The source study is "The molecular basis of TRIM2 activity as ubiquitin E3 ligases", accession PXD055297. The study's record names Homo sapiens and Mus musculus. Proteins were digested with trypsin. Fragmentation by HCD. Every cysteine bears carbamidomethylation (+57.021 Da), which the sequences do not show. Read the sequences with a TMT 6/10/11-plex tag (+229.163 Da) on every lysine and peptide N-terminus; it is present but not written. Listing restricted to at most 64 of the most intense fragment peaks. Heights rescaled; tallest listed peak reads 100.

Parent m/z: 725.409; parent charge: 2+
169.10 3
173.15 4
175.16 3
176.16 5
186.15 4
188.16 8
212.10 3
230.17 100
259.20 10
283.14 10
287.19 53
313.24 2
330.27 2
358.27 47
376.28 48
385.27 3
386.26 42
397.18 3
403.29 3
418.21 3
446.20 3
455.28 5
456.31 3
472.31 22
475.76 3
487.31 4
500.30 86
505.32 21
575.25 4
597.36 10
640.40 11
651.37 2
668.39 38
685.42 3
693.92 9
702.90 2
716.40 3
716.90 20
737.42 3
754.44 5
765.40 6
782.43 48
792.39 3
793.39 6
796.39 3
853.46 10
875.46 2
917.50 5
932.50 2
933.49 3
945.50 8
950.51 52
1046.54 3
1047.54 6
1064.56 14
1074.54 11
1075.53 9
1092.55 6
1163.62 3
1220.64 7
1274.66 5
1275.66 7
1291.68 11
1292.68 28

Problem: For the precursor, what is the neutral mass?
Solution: The value is 1448.803 Da, the product of (m/z − 1.00728) and 2.

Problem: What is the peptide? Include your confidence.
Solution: GVNPANYEK (0.99)

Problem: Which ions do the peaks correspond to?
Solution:
169.10	int PA
212.10	int NP
230.17	cleaved tag
259.20	a1
283.14	int NPA
287.19	b1
358.27	a2
376.28	y1
386.26	b2
397.18	int NPAN
446.20	int PANY
472.31	a3
475.76	y6^2
487.31	y2-18
500.30	b3
505.32	y2
575.25	int PANYE
597.36	b4
640.40	a5
651.37	b5-17
668.39	b5
716.40	parent-18^2
716.90	parent-17^2
754.44	a6
765.40	b6-17
782.43	b6
853.46	y5
917.50	a7
932.50	y6-18
933.49	y6-17
945.50	b7
950.51	y6
1046.54	y7-18
1047.54	y7-17
1064.56	y7
1074.54	b8
1163.62	y8

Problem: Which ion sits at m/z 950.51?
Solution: m/z 950.51 is y6: the last 6 residues (PANYEK), charge 1+.

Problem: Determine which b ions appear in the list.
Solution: b1, b2, b3, b4, b5, b6, b7 and b8.

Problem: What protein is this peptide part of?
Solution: ADP-ribosylhydrolase ARH1 (Adprh, P54923, Mus musculus), residues 327 to 335.